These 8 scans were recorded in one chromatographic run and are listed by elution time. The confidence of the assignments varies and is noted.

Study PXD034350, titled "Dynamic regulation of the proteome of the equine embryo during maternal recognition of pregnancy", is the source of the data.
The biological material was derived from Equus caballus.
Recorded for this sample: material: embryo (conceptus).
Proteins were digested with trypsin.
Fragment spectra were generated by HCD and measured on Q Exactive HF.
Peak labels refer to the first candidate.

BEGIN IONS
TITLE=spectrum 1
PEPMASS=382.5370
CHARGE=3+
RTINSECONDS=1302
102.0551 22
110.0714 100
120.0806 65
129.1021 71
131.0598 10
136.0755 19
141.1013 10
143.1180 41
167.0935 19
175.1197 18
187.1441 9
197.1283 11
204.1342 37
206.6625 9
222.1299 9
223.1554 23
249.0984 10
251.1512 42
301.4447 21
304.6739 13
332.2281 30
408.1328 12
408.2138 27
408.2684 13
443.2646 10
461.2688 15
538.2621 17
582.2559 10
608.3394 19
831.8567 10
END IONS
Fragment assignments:
| m/z | ion |
|---|---|
| 332.2281 | y2 +K(+57.02)K |
| 461.2688 | y3 +E |
| 608.3394 | y4 +F |
| 304.6739 | y4^2 |
| 251.1512 | b2 +HL |
| 538.2621 | b5 +TGE |
| 129.1021 | y1-H2O |
| 443.2646 | y3-H2O |
| 223.1554 | a2 |
| 102.0551 | Imm-E |
| 110.0714 | Imm-H |
| 120.0806 | Imm-F |
Best candidate: HLTGEFEK(+57.02)K
Match probability: 0.40
Close rivals: HLTGEFEKK(+57.02) (0.30)
Precursor neutral mass: 1144.589 Da

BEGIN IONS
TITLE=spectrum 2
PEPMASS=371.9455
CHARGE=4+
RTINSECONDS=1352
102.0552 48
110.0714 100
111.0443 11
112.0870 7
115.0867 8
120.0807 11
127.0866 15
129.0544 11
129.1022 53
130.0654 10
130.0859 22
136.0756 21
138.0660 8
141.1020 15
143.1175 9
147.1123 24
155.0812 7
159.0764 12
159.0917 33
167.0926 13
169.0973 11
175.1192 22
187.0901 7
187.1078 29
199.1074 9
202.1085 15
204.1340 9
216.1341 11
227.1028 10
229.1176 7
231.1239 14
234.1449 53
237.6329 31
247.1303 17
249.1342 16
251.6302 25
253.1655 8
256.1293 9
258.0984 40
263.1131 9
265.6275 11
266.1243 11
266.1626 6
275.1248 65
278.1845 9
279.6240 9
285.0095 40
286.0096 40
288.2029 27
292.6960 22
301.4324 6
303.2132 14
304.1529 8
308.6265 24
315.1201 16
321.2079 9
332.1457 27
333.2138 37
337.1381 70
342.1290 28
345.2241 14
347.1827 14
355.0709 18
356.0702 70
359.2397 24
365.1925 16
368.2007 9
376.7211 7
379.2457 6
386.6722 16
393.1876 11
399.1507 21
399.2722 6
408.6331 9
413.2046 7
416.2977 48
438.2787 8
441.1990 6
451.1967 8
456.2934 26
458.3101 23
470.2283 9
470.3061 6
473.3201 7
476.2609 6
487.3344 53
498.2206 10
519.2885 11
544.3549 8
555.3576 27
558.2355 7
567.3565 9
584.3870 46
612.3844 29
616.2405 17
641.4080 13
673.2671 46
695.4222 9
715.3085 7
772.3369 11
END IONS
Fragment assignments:
| m/z | ion |
|---|---|
| 147.1123 | y1 +K |
| 303.2132 | y2 +R |
| 416.2977 | y3 +L |
| 487.3344 | y4 +A |
| 584.3870 | y5 +P |
| 292.6960 | y5^2 |
| 275.1248 | b2 +HH |
| 138.0660 | b2^2 |
| 558.2355 | b4 +PE(+57.02) |
| 279.6240 | b4^2 |
| 673.2671 | b5 +D |
| 337.1381 | b5^2 |
| 772.3369 | b6 +V |
| 386.6722 | b6^2 |
| 451.1967 | b7^2 +E |
| 129.1022 | y1-H2O |
| 130.0859 | y1-NH3 |
| 399.2722 | y3-NH3 |
| 470.3061 | y4-NH3 |
| 567.3565 | y5-NH3 |
| 695.4222 | y6-H2O |
| 247.1303 | a2 |
| 399.1507 | int PE(+57.02)D |
| 438.2787 | int PALR |
| 441.1990 | int DVEP |
| 498.2206 | int PE(+57.02)DV |
| 102.0552 | Imm-E |
| 110.0714 | Imm-H |
| 112.0870 | Imm-R-NH3 |
Best candidate: HHPE(+57.02)DVEPALRK
Match probability: 0.25
Close rivals: HH(+57.02)PEDVEPALRK (0.25); H(+57.02)HPEDVEPALRK (0.15); (+57.02)-HHPEDVEPALRK (0.10)
Precursor neutral mass: 1483.753 Da

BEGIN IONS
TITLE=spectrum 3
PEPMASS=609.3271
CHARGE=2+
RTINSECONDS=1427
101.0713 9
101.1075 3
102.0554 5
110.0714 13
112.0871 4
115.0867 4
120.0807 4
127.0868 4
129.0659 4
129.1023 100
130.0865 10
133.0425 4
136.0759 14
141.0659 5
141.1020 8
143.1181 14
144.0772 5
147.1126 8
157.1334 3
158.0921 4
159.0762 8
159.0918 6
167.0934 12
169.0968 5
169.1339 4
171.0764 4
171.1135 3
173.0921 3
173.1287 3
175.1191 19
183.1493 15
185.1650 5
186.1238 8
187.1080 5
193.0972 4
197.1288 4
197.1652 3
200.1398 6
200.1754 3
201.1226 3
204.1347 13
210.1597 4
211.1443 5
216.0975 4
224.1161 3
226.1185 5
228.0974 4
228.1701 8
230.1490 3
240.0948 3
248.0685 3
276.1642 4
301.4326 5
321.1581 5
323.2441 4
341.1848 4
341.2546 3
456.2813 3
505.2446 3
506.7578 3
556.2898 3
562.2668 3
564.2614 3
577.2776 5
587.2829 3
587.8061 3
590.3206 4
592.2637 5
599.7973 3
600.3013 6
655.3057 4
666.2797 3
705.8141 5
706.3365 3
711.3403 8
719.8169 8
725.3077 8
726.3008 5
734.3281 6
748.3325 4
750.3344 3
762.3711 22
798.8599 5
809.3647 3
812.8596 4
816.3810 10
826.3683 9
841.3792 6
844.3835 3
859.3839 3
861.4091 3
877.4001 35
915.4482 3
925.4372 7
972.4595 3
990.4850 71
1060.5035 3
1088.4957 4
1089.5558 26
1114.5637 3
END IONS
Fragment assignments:
| m/z | ion |
|---|---|
| 175.1191 | y1 +R |
| 276.1642 | y2 +T |
| 590.3206 | y5 +TNV |
| 762.3711 | y6 +D(+57.02) |
| 877.4001 | y7 +D |
| 990.4850 | y8 +I |
| 1089.5558 | y9 +V |
| 228.1701 | b2 +KV |
| 341.2546 | b3 +I |
| 456.2813 | b4 +D |
| 158.0921 | y1-NH3 |
| 859.3839 | y7-H2O |
| 210.1597 | b2-H2O |
| 211.1443 | b2-NH3 |
| 323.2441 | b3-H2O |
| 101.1075 | a1 |
| 200.1754 | a2 |
| 112.0871 | Imm-R-NH3 |
Best candidate: KVIDD(+57.02)TNVTR
Match probability: 0.90
Elemental formula: C50H88N16O19 | Precursor neutral mass: 1216.640 Da

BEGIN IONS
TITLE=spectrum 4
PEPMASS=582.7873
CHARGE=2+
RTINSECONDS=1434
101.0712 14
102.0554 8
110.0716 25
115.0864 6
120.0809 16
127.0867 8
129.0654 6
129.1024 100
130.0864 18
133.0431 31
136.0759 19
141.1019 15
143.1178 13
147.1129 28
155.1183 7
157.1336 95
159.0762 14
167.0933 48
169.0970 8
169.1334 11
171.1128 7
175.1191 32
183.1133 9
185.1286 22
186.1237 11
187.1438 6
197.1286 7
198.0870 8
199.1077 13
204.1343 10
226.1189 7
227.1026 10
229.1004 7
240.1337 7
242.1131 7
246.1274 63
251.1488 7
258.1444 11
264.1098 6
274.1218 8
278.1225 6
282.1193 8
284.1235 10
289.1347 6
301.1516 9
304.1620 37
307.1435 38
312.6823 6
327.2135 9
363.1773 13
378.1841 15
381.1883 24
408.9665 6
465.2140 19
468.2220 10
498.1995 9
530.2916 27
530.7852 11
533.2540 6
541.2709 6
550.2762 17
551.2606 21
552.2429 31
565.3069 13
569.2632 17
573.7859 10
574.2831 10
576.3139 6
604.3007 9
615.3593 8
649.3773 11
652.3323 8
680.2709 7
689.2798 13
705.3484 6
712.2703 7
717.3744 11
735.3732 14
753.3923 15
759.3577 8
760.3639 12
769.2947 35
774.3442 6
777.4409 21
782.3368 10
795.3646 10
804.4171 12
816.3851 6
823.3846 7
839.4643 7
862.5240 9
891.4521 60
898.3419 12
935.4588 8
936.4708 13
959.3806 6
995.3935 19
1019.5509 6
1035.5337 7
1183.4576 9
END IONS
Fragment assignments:
| m/z | ion |
|---|---|
| 175.1191 | y1 +R |
| 304.1620 | y2 +E |
| 604.3007 | y4 +KD(+57.02) |
| 804.4171 | y6 +SL |
| 891.4521 | y7 +S |
| 274.1218 | b2 +C(+57.02)L |
| 133.0431 | a1 |
| 246.1274 | a2 |
| 573.7859 | precursor-H2O^2 |
| 102.0554 | Imm-E |
| 574.2831 | precursor-H2O^2+i |
Best candidate: C(+57.02)LSSLKD(+57.02)ER
Match probability: 0.40
Close rivals: C(+57.02)LSSLK(+57.02)DER (0.15)
Precursor neutral mass: 1163.560 Da

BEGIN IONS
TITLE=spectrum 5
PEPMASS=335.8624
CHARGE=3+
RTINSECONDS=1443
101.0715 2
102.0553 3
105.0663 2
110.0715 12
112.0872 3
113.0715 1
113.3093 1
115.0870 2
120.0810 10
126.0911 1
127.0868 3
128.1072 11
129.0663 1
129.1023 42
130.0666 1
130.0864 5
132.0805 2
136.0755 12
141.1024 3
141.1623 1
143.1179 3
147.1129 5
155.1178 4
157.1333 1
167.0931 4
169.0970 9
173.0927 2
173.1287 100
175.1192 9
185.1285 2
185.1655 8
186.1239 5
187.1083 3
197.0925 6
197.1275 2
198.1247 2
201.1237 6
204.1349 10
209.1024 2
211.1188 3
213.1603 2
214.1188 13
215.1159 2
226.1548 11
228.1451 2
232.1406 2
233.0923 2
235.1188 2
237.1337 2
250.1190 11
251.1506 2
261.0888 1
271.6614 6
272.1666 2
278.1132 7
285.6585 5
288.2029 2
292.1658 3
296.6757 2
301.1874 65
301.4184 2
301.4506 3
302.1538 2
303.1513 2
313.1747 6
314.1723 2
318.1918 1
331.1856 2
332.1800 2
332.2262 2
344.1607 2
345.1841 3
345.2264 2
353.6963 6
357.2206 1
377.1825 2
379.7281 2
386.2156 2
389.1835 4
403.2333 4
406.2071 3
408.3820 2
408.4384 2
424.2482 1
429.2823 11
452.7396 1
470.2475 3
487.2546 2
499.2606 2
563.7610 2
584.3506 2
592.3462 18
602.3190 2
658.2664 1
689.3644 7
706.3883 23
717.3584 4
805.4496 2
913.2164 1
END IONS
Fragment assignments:
| m/z | ion |
|---|---|
| 147.1129 | y1 +K |
| 429.2823 | y3 +K(+57.02)P |
| 592.3462 | y4 +Y |
| 296.6757 | y4^2 |
| 706.3883 | y5 +N |
| 353.6963 | y5^2 |
| 805.4496 | y6 +V |
| 403.2333 | y6^2 |
| 201.1237 | b2 +SI |
| 129.1023 | y1-H2O |
| 130.0864 | y1-NH3 |
| 226.1548 | y2-H2O |
| 689.3644 | y5-NH3 |
| 345.1841 | y5-NH3^2 |
| 173.1287 | a2 |
| 377.1825 | int VNY |
| 136.0755 | Imm-Y |
Best candidate: SIVNYK(+57.02)PK
Match probability: 0.40
Close rivals: SIVNYKPK(+57.02) (0.25)
Precursor neutral mass: 1004.565 Da

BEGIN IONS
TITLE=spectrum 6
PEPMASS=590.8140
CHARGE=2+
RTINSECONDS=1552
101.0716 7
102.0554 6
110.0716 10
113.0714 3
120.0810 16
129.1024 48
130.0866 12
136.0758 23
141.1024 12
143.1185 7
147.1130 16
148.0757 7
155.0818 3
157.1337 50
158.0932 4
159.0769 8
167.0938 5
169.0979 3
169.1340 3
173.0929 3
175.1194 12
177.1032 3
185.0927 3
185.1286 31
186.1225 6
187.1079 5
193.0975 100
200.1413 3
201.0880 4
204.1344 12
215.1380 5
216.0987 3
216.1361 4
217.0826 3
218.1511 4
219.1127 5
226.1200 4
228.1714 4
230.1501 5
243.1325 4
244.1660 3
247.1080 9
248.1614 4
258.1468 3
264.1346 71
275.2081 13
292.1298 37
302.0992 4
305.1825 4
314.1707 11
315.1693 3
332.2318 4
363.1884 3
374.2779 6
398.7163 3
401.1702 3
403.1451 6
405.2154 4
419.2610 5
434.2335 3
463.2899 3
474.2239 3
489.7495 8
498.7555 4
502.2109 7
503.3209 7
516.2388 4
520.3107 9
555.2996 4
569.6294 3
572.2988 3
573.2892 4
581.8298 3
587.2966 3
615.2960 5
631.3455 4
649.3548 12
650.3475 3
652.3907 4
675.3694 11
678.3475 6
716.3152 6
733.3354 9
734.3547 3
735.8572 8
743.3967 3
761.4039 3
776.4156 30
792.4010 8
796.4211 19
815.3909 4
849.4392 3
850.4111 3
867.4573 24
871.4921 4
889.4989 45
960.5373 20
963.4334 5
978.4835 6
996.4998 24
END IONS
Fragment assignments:
| m/z | ion |
|---|---|
| 147.1130 | y1 +K |
| 332.2318 | y2 +K(+57.02) |
| 419.2610 | y3 +S |
| 520.3107 | y4 +T |
| 649.3548 | y5 +E |
| 796.4211 | y6 +F |
| 398.7163 | y6^2 |
| 867.4573 | y7 +A |
| 434.2335 | y7^2 |
| 996.4998 | y8 +E |
| 498.7555 | y8^2 |
| 555.2996 | y9^2 +L |
| 185.1286 | b2 +AL |
| 314.1707 | b3 +E |
| 129.1024 | y1-H2O |
| 130.0866 | y1-NH3 |
| 631.3455 | y5-H2O |
| 849.4392 | y7-H2O |
| 978.4835 | y8-H2O |
| 489.7495 | y8-H2O^2 |
| 157.1337 | a2 |
| 102.0554 | Imm-E |
| 120.0810 | Imm-F |
Best candidate: ALEAFETSK(+57.02)K
Match probability: 0.65
Precursor neutral mass: 1179.613 Da

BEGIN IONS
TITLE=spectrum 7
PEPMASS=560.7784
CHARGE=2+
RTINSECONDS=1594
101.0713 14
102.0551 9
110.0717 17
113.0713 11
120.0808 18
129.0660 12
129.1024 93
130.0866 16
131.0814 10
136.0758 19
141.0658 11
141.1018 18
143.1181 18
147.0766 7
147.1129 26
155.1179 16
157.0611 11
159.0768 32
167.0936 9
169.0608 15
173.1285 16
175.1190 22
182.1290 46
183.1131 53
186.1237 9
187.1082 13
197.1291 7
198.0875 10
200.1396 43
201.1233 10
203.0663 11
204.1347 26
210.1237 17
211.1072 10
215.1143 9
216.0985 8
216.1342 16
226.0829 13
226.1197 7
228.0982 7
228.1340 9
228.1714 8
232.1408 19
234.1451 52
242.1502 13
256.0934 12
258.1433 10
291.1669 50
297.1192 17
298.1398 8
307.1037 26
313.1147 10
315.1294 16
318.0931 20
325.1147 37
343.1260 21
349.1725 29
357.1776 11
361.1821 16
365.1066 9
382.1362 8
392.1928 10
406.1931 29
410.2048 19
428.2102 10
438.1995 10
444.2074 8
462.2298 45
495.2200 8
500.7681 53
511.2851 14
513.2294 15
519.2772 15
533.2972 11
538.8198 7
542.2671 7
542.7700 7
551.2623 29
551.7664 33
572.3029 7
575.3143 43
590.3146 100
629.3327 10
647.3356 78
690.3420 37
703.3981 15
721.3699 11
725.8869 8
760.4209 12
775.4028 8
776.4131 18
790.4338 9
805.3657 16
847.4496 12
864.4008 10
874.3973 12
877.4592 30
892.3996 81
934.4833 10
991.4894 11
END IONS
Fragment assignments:
| m/z | ion |
|---|---|
| 147.1129 | y1 +K |
| 234.1451 | y2 +S |
| 406.1931 | y3 +D(+57.02) |
| 519.2772 | y4 +I |
| 590.3146 | y5 +A |
| 647.3356 | y6 +G |
| 760.4209 | y7 +I |
| 847.4496 | y8 +S |
| 934.4833 | y9 +S |
| 129.1024 | y1-H2O |
| 130.0866 | y1-NH3 |
| 216.1342 | y2-H2O |
| 572.3029 | y5-H2O |
| 169.0608 | b2-H2O |
| 256.0934 | b3-H2O |
| 343.1260 | b4-H2O |
| 513.2294 | b6-H2O |
| 102.0551 | a1 |
| 159.0768 | a2 |
| 242.1502 | int IGA |
| 258.1433 | int SIG |
| 357.1776 | int AID(+57.02) |
| 444.2074 | int AID(+57.02)S |
Best candidate: EGSSIGAID(+57.02)SK
Match probability: 0.60
Close rivals: E(+57.02)GSSIGAIDSK (0.10)
Precursor neutral mass: 1119.542 Da

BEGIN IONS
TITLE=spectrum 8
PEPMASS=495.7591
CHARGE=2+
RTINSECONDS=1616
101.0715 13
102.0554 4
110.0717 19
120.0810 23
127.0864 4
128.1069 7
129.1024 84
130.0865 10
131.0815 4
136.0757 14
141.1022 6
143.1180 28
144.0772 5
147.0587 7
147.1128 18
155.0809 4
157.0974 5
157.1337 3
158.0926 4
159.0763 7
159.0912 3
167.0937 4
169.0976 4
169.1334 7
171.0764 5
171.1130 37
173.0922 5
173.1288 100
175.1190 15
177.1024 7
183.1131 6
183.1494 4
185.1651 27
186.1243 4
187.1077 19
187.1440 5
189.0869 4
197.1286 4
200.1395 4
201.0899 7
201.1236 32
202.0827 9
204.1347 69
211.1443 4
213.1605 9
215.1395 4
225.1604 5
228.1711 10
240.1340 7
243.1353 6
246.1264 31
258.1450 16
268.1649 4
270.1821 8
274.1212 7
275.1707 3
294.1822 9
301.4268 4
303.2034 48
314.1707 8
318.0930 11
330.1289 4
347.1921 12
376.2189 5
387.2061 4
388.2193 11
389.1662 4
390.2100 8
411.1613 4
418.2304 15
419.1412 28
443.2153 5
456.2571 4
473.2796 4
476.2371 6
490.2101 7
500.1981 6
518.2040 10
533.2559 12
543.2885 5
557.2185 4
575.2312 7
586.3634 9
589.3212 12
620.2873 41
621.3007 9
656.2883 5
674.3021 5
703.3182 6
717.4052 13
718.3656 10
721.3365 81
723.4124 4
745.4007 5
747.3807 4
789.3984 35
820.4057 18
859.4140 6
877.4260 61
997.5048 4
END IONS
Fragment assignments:
| m/z | ion |
|---|---|
| 204.1347 | y1 +K(+57.02) |
| 303.2034 | y2 +V |
| 418.2304 | y3 +D |
| 533.2559 | y4 +D |
| 620.2873 | y5 +S |
| 721.3365 | y6 +T |
| 820.4057 | y7 +V |
| 877.4260 | y8 +G |
| 171.1130 | b2 +LG |
| 270.1821 | b3 +V |
| 186.1243 | y1-H2O |
| 187.1077 | y1-NH3 |
| 859.4140 | y8-H2O |
| 143.1180 | a2 |
| 240.1340 | int GVT-H2O |
| 258.1450 | int GVT |
| 318.0930 | int SDD |
| 330.1289 | int DDV |
| 419.1412 | int TSDD |
Best candidate: LGVTSDDVK(+57.02)
Match probability: 0.30
Close rivals: LGVTSDD(+57.02)VK (0.30)
Precursor neutral mass: 989.504 Da